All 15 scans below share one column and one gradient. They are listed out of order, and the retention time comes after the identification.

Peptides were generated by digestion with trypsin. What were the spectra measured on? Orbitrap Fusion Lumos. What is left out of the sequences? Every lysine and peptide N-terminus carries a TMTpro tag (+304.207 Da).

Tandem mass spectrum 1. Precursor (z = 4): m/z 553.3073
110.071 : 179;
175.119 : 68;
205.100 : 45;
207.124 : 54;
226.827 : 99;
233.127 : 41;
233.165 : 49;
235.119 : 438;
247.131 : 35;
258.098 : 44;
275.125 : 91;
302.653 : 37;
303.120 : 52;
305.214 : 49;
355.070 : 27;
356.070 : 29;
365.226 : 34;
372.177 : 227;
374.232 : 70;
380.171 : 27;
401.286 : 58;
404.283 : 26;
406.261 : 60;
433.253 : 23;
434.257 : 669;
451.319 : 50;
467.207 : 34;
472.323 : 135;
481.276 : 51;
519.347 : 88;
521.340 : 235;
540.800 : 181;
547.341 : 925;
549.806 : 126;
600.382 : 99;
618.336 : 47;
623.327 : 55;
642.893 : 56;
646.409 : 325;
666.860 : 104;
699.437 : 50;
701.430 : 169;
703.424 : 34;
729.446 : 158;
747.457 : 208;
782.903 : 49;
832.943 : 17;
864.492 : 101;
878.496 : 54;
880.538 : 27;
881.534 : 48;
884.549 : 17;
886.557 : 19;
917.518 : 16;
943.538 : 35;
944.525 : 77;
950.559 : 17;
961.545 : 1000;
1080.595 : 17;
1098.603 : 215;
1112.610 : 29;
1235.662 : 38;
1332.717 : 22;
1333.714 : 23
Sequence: ELVTMPHHPYTQALIR
Posterior probability: 99%
Fragment ions:
175.119 → y1
401.286 → y3
472.323 → y4
600.382 → y5
701.430 → y6
864.492 → y7
961.545 → y8
481.276 → y8 2+
1098.603 → y9
549.806 → y9 2+
1235.662 → y10
618.336 → y10 2+
1332.717 → y11
666.860 → y11 2+
782.903 → y13 2+
434.257 → b1
547.341 → b2
646.409 → b3
747.457 → b4
878.496 → b5
1112.610 → b7
943.538 → y8-H2O
944.525 → y8-NH3
1080.595 → y9-H2O
540.800 → y9-H2O 2+
729.446 → b4-H2O
406.261 → a1
519.347 → a2
207.124 → int. PH-CO
235.119 → int. PH
247.131 → int. HH-CO
275.125 → int. HH
372.177 → int. PHH
467.207 → int. TMPH
110.071 → Imm-H
305.214 → cleaved tag
1333.714 → y11 M+1
Recorded at 60.8 min

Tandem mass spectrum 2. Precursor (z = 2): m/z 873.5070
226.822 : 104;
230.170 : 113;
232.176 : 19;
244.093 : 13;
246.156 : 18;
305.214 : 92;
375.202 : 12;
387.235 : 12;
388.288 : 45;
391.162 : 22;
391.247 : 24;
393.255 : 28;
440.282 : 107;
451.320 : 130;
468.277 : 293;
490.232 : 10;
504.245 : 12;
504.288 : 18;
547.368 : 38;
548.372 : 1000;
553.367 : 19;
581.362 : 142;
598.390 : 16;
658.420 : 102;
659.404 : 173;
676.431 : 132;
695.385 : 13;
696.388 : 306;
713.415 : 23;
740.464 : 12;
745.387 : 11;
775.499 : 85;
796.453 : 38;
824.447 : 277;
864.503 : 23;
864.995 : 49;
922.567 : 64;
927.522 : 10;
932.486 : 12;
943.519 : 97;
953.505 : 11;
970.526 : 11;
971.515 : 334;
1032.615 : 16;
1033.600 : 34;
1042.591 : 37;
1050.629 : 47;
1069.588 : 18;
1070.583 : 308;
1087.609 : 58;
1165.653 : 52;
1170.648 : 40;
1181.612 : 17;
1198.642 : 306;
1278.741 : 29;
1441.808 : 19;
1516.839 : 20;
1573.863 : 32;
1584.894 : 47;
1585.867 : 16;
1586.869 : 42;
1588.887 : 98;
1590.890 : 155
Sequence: YIDQFVQPK
Posterior probability: 99%
Fragment ions:
451.320 → y1
548.372 → y2
676.431 → y3
775.499 → y4
922.567 → y5
1050.629 → y6
1165.653 → y7
1278.741 → y8
468.277 → b1
581.362 → b2
696.388 → b3
824.447 → b4
971.515 → b5
1070.583 → b6
1198.642 → b7
658.420 → y3-H2O
659.404 → y3-NH3
1033.600 → y6-NH3
953.505 → b5-H2O
1181.612 → b7-NH3
440.282 → a1
553.367 → a2
796.453 → a4
943.519 → a5
1042.591 → a6
1170.648 → a7
864.503 → precursor-H2O 2+
864.995 → precursor-NH3 2+
244.093 → int. DQ
375.202 → int. QFV
391.162 → int. DQF
490.232 → int. DQFV
504.245 → int. IDQF
305.214 → cleaved tag
Recorded at 71.7 min

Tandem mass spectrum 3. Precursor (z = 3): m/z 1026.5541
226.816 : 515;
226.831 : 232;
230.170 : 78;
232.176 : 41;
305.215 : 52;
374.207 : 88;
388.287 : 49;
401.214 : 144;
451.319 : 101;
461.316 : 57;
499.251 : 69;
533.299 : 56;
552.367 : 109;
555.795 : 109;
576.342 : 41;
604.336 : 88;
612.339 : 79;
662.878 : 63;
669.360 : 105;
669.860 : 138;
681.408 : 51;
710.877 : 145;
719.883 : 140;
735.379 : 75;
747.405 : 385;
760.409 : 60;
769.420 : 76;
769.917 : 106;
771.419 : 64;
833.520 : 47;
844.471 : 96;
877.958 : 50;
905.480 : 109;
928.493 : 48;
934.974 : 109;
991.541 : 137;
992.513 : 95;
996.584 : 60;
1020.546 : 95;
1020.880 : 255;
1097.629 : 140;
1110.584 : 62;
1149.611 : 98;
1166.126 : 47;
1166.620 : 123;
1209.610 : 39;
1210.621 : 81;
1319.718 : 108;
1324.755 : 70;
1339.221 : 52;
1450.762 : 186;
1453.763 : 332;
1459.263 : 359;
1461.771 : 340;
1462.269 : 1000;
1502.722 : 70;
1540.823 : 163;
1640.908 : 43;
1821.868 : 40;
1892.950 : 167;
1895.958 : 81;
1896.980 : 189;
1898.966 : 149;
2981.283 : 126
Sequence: RGNDYSILNTVSENLTYKPER
Posterior probability: 99%
Fragment ions:
401.214 → y3
833.520 → y4
996.584 → y5
1097.629 → y6
1324.755 → y8
662.878 → y8 2+
1540.823 → y10
1166.126 → y17 2+
461.316 → b1
747.405 → b4
374.207 → b4 2+
499.251 → b6 2+
1110.584 → b7
555.795 → b7 2+
612.339 → b8 2+
669.360 → b9 2+
719.883 → b10 2+
769.420 → b11 2+
1339.221 → b18 2+
1319.718 → b9-H2O
710.877 → b10-H2O 2+
760.409 → b11-H2O 2+
1020.546 → precursor-H2O 3+
1020.880 → precursor-NH3 3+
305.215 → cleaved tag
669.860 → b9 2+ M+1
769.917 → b11 2+ M+1
1166.620 → y17 2+ M+1
Probably mixed in: GGNAMGLSAFYETK [z=2] - y1 451.319, b3 533.299, y2 552.367, b4 604.336, y3 681.408, b5 735.379, y4 844.471, b7 905.480, y5 991.541, b8 992.513, y7 1149.611, b10 1210.621, y10 1450.762, b12 1502.722
Recorded at 74.5 min

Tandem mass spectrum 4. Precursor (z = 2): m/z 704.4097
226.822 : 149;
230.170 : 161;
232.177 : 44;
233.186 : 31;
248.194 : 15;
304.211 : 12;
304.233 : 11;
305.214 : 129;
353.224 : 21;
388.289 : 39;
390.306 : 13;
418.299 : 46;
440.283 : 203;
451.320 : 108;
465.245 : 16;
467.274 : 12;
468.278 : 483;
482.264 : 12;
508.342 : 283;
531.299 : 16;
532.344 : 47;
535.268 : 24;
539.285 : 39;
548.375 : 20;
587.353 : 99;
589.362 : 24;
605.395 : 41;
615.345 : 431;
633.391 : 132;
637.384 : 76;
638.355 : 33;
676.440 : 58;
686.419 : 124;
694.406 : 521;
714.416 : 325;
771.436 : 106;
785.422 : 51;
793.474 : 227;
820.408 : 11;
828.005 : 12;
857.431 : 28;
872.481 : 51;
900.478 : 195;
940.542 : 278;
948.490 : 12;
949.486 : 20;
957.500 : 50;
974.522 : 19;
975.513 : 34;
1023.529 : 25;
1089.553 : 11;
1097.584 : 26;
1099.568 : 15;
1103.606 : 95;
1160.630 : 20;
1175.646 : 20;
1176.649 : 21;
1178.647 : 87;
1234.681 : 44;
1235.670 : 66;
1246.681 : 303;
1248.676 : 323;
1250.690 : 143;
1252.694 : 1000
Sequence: YFVGEGK
Posterior probability: 99%
Fragment ions:
451.320 → y1
508.342 → y2
637.384 → y3
694.406 → y4
793.474 → y5
940.542 → y6
468.278 → b1
615.345 → b2
714.416 → b3
771.436 → b4
900.478 → b5
957.500 → b6
440.283 → a1
587.353 → a2
686.419 → a3
872.481 → a5
305.214 → cleaved tag
Recorded at 59.7 min

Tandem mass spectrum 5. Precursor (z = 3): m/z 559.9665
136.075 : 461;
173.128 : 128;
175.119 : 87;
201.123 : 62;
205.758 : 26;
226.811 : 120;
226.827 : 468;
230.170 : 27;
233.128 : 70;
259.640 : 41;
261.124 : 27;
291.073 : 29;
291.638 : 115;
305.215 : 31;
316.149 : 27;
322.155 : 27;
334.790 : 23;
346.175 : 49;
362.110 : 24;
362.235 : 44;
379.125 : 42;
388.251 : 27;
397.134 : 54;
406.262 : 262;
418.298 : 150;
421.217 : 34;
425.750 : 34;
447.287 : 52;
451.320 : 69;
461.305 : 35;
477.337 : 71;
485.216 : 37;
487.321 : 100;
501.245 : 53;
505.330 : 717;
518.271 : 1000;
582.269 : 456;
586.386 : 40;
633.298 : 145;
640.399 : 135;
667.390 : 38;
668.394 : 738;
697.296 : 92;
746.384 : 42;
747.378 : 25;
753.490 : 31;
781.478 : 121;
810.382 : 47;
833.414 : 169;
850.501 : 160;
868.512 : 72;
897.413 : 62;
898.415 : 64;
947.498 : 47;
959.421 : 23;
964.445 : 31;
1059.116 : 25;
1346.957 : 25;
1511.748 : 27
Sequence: TVYLSLDPYM[Oxidation]R
Posterior probability: 99%
Fragment ions:
175.119 → y1
322.155 → y2
485.216 → y3
582.269 → y4
291.638 → y4 2+
697.296 → y5
810.382 → y6
897.413 → y7
406.262 → b1
505.330 → b2
668.394 → b3
781.478 → b4
868.512 → b5
421.217 → y3-CH4SO
518.271 → y4-CH4SO
259.640 → y4-CH4SO 2+
633.298 → y5-CH4SO
746.384 → y6-CH4SO
833.414 → y7-CH4SO
487.321 → b2-H2O
850.501 → b5-H2O
477.337 → a2
640.399 → a3
173.128 → int. LS-CO
201.123 → int. LS
233.128 → int. PY-CO
261.124 → int. PY
316.149 → int. SLD
136.075 → Imm-Y
305.215 → cleaved tag
898.415 → y7 M+1
Recorded at 75.3 min

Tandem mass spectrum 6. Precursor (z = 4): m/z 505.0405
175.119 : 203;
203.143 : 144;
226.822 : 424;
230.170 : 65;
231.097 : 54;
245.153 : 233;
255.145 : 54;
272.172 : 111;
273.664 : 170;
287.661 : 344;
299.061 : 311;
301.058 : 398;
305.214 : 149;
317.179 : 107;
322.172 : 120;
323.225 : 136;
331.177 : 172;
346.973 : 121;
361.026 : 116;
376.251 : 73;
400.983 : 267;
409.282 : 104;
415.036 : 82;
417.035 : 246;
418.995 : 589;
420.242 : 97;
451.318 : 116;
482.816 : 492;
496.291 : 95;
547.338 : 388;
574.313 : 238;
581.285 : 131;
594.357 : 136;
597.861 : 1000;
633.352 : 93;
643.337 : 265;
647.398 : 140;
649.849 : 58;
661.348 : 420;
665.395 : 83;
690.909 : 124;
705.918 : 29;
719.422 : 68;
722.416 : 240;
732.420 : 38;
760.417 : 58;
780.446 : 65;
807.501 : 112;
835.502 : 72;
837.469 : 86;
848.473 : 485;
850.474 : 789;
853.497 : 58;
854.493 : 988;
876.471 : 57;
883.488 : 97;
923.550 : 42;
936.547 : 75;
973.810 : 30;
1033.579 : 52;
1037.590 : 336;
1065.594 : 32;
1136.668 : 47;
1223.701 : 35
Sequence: M[Oxidation]QGSVTEFLKPR
Posterior probability: 99%
Fragment ions:
175.119 → y1
272.172 → y2
409.282 → y4 2+
482.816 → y5 2+
547.338 → y6 2+
597.861 → y7 2+
647.398 → y8 2+
690.909 → y9 2+
719.422 → y10 2+
255.145 → y2-NH3
305.214 → cleaved tag
Probably mixed in: AAFAGLR [z=2] - b3 594.357, b4 665.395, b5 722.416, b6 835.502
Recorded at 56.2 min

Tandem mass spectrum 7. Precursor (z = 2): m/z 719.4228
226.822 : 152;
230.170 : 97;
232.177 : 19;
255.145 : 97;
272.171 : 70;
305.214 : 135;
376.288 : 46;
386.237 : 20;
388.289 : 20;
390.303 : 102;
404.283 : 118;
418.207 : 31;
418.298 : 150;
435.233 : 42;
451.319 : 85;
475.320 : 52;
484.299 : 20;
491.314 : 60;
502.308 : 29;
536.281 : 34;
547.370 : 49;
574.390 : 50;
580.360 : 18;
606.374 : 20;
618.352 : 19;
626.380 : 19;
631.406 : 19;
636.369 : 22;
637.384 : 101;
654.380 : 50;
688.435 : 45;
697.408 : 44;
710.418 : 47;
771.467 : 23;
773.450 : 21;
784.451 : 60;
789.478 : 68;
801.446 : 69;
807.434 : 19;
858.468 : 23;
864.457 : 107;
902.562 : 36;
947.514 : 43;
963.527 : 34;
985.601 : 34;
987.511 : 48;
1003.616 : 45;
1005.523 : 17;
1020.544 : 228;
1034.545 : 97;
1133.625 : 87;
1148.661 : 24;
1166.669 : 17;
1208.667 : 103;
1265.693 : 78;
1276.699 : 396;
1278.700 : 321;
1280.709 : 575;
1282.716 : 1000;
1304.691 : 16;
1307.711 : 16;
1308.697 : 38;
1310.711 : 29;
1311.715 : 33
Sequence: IGVGGTITYPR
Posterior probability: 99%
Fragment ions:
272.171 → y2
435.233 → y3
536.281 → y4
807.434 → y7
864.457 → y8
963.527 → y9
1020.544 → y10
418.298 → b1
475.320 → b2
574.390 → b3
631.406 → b4
688.435 → b5
789.478 → b6
902.562 → b7
1003.616 → b8
1166.669 → b9
255.145 → y2-NH3
418.207 → y3-NH3
771.467 → b6-H2O
985.601 → b8-H2O
1148.661 → b9-H2O
390.303 → a1
710.418 → precursor-H2O 2+
305.214 → cleaved tag
Recorded at 62.2 min

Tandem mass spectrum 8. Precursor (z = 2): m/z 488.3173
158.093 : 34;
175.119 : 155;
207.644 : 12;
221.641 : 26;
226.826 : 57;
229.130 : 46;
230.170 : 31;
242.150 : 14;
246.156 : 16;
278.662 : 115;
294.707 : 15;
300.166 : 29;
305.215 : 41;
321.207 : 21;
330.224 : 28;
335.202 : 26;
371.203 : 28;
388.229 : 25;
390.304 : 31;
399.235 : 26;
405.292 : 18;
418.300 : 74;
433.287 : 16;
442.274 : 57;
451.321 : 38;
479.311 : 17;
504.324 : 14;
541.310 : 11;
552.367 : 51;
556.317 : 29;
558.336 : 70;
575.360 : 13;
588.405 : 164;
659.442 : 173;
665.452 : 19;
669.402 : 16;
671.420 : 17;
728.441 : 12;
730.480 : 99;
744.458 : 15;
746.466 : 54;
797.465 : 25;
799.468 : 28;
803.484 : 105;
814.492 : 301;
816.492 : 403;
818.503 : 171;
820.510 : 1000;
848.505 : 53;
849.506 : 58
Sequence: LAVAAAR
Posterior probability: 95%
Fragment ions:
175.119 → y1
246.156 → y2
388.229 → y4
558.336 → y6
418.300 → b1
588.405 → b3
659.442 → b4
730.480 → b5
158.093 → y1-NH3
229.130 → y2-NH3
300.166 → y3-NH3
371.203 → y4-NH3
541.310 → y6-NH3
390.304 → a1
479.311 → precursor-H2O 2+
242.150 → int. AVA
305.215 → cleaved tag
Recorded at 46.1 min

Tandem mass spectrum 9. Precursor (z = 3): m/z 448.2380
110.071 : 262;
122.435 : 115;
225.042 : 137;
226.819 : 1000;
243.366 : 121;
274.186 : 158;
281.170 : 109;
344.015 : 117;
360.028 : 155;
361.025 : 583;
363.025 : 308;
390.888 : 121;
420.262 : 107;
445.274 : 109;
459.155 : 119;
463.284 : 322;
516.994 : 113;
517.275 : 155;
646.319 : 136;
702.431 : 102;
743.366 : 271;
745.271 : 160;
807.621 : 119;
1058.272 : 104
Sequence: TGHPENEVR
Posterior probability: 99%
Fragment ions:
274.186 → y2
517.275 → y4
646.319 → y5
743.366 → y6
463.284 → b2
445.274 → b2-H2O
110.071 → Imm-H
Recorded at 23.1 min

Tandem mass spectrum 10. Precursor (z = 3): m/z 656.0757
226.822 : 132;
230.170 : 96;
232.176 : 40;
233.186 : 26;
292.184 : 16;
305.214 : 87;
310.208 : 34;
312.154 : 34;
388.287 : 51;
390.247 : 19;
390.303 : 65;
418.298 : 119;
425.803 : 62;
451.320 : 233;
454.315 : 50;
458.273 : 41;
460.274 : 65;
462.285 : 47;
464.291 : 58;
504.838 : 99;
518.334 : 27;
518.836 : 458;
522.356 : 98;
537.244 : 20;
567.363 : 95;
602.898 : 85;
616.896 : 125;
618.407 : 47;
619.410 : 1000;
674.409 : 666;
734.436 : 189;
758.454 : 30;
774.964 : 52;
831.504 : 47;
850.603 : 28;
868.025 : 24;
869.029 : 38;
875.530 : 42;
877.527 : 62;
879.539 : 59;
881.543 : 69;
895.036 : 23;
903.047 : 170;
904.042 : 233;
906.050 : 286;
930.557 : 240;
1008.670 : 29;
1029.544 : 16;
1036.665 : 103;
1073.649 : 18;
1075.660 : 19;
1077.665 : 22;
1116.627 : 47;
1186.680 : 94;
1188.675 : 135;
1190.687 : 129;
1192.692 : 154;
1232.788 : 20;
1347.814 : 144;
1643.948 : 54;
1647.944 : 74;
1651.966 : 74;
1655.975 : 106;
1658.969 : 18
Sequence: IKGEPVDPAK
Posterior probability: 99%
Fragment ions:
451.320 → y1
522.356 → y2
619.410 → y3
310.208 → y3 2+
734.436 → y4
930.557 → y6
1116.627 → y8
774.964 → y9 2+
418.298 → b1
850.603 → b2
425.803 → b2 2+
454.315 → b3 2+
1036.665 → b4
518.836 → b4 2+
567.363 → b5 2+
1232.788 → b6
616.896 → b6 2+
1347.814 → b7
674.409 → b7 2+
758.454 → b9 2+
390.303 → a1
1008.670 → a4
312.154 → int. PVD
305.214 → cleaved tag
Recorded at 52.8 min

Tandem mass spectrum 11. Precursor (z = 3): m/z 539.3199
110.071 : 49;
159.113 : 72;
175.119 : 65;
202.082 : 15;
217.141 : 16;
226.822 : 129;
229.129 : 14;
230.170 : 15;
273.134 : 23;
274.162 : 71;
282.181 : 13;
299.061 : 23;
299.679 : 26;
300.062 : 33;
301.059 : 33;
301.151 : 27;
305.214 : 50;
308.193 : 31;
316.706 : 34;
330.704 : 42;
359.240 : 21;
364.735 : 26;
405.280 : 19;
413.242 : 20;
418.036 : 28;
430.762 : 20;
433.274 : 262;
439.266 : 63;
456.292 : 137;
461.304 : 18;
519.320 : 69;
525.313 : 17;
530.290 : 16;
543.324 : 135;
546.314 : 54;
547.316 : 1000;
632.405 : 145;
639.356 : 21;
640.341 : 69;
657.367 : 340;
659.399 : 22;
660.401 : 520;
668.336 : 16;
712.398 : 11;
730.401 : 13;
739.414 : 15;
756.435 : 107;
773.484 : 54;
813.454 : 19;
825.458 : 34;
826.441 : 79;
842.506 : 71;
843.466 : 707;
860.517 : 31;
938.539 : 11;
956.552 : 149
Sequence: QNLISVNSPIAR
Posterior probability: 99%
Fragment ions:
175.119 → y1
359.240 → y3
456.292 → y4
543.324 → y5
657.367 → y6
756.435 → y7
843.466 → y8
956.552 → y9
433.274 → b1
547.316 → b2
660.401 → b3
773.484 → b4
860.517 → b5
229.129 → y2-NH3
439.266 → y4-NH3
525.313 → y5-H2O
639.356 → y6-H2O
640.341 → y6-NH3
739.414 → y7-NH3
825.458 → y8-H2O
826.441 → y8-NH3
938.539 → y9-H2O
530.290 → b2-NH3
842.506 → b5-H2O
405.280 → a1
519.320 → a2
632.405 → a3
202.082 → int. NS
282.181 → int. PIA
301.151 → int. SVN
305.214 → cleaved tag
Recorded at 63.1 min

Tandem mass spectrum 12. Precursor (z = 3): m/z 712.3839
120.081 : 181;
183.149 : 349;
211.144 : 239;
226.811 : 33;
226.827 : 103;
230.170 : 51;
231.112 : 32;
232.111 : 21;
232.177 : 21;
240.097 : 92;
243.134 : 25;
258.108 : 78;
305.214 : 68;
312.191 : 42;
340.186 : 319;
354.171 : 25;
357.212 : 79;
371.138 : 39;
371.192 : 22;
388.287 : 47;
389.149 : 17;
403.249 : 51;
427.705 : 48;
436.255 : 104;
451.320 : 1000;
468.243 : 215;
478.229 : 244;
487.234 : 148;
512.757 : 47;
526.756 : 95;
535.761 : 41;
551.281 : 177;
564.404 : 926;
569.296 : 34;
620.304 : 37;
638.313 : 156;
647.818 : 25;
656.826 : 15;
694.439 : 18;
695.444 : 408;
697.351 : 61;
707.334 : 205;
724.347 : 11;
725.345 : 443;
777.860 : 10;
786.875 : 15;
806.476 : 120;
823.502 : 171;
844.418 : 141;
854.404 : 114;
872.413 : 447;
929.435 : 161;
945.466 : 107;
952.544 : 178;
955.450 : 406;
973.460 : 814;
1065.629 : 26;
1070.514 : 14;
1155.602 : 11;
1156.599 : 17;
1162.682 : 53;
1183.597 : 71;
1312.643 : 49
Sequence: MDSSFTPIEQMLK
Posterior probability: 99%
Fragment ions:
451.320 → y1
564.404 → y2
695.444 → y3
823.502 → y4
952.544 → y5
1065.629 → y6
1162.682 → y7
436.255 → b1
551.281 → b2
638.313 → b3
725.345 → b4
872.413 → b5
973.460 → b6
1070.514 → b7
1183.597 → b8
1312.643 → b9
806.476 → y4-NH3
620.304 → b3-H2O
707.334 → b4-H2O
854.404 → b5-H2O
955.450 → b6-H2O
697.351 → a4
844.418 → a5
945.466 → a6
1155.602 → a8
183.149 → int. PI-CO
211.144 → int. PI
240.097 → int. EQ-H2O
243.134 → int. IE
258.108 → int. EQ
312.191 → int. TPI
340.186 → int. PIE
371.138 → int. EQM-H2O
371.192 → int. IEQ
389.149 → int. EQM
468.243 → int. PIEQ
120.081 → Imm-F
305.214 → cleaved tag
Recorded at 87.0 min

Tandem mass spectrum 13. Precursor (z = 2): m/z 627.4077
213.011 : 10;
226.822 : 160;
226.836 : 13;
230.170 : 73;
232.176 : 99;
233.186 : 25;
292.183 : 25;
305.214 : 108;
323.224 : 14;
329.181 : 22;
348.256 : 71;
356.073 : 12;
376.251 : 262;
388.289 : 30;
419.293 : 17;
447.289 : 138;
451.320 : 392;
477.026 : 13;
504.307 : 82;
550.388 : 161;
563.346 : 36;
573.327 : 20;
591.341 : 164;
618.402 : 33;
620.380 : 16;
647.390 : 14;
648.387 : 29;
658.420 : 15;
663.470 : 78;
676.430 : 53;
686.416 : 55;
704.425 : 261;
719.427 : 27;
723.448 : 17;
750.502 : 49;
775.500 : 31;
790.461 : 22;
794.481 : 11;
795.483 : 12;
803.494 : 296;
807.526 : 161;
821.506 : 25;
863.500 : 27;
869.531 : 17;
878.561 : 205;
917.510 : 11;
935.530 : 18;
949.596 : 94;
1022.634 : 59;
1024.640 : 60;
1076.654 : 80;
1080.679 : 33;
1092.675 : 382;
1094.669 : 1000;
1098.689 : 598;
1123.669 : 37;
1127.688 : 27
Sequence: AAGSLVK
Posterior probability: 99%
Fragment ions:
451.320 → y1
550.388 → y2
663.470 → y3
750.502 → y4
807.526 → y5
878.561 → y6
376.251 → b1
447.289 → b2
504.307 → b3
591.341 → b4
704.425 → b5
803.494 → b6
573.327 → b4-H2O
686.416 → b5-H2O
348.256 → a1
419.293 → a2
563.346 → a4
676.430 → a5
775.500 → a6
618.402 → precursor-H2O 2+
329.181 → int. AGSL
305.214 → cleaved tag
Recorded at 51.2 min

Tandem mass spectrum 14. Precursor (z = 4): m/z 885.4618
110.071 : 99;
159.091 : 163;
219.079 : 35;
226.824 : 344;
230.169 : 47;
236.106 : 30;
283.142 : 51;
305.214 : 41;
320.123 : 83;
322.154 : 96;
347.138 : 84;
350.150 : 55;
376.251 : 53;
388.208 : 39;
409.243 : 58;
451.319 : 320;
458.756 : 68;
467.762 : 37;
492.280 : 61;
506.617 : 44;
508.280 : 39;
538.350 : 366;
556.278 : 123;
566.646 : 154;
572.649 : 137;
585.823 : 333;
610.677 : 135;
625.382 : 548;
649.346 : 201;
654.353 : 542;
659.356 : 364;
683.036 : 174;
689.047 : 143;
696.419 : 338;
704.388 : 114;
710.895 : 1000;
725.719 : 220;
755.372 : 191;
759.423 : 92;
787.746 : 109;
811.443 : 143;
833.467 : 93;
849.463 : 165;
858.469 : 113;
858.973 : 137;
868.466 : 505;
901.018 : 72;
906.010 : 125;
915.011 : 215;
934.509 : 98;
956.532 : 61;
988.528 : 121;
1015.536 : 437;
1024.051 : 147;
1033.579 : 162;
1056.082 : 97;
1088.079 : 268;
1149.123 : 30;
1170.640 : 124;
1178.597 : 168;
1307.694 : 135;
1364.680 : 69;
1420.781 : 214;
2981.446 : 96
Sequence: ATGDIATVHHLPPTLM[Oxidation]AQWYFGDASSK
Posterior probability: 99%
Fragment ions:
451.319 → y1
538.350 → y2
625.382 → y3
696.419 → y4
811.443 → y5
868.466 → y6
1015.536 → y7
1178.597 → y8
1364.680 → y9
376.251 → b1
649.346 → b4
833.467 → b6
934.509 → b7
1033.579 → b8
1170.640 → b9
585.823 → b9 2+
1307.694 → b10
654.353 → b10 2+
1420.781 → b11
710.895 → b11 2+
759.423 → b12 2+
506.617 → b12 3+
858.469 → b14 2+
572.649 → b14 3+
915.011 → b15 2+
988.528 → b16 2+
659.356 → b16 3+
1024.051 → b17 2+
683.036 → b17 3+
1088.079 → b18 2+
725.719 → b18 3+
787.746 → b19 3+
849.463 → b14-H2O 2+
906.010 → b15-H2O 2+
219.079 → int. M[Oxidation]A
320.123 → int. FGD
322.154 → int. WY-CO
347.138 → int. M[Oxidation]AQ
350.150 → int. WY
388.208 → int. HHL
409.243 → int. LPPT
556.278 → int. PPTLM[Oxidation]
110.071 → Imm-H
159.091 → Imm-W
305.214 → cleaved tag
858.973 → b14 2+ M+1
Recorded at 77.1 min

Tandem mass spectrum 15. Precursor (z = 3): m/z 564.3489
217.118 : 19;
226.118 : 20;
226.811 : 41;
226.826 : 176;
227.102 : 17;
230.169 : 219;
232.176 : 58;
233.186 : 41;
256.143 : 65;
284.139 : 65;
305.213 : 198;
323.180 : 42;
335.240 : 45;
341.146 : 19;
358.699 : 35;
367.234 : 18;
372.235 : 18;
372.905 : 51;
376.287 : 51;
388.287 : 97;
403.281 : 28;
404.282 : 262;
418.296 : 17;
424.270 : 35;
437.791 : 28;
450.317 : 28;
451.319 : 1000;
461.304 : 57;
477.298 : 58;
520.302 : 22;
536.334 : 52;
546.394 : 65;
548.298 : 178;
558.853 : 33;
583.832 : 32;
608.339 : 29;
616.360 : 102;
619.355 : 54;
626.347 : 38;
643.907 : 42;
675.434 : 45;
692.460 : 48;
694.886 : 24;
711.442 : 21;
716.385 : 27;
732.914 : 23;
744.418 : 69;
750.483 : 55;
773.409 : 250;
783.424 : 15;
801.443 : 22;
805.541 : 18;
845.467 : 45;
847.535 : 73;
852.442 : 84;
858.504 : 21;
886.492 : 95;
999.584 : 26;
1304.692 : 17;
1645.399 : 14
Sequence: DGAPAGILQIK
Posterior probability: 99%
Fragment ions:
451.319 → y1
692.460 → y3
805.541 → y4
548.298 → b3
716.385 → b5
773.409 → b6
886.492 → b7
999.584 → b8
546.394 → y2-H2O
675.434 → y3-NH3
520.302 → a3
226.118 → int. GAP
305.213 → cleaved tag
Recorded at 72.6 min